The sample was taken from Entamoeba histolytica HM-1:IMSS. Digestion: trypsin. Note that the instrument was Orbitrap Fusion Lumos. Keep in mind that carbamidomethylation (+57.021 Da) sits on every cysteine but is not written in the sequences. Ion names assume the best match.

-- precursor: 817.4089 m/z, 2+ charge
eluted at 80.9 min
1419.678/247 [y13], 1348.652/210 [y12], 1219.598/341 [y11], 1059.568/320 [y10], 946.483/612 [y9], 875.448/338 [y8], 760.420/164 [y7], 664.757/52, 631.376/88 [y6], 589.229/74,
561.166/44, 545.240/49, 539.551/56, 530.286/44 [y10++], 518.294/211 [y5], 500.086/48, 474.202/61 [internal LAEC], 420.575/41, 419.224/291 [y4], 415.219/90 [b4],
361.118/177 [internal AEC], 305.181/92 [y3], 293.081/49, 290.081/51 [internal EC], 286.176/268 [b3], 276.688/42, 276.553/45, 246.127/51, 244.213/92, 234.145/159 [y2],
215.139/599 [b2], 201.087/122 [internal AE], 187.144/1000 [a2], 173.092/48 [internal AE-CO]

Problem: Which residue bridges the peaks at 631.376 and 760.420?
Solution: The residue mass of glutamate (E) is 129.043, which matches the gap of 129.044.

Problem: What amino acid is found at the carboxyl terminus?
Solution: Lysine, i.e. K.

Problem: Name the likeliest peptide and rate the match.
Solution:
* TLAECLADEIVNASK - 99%

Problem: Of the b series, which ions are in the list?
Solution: b2, b3 and b4.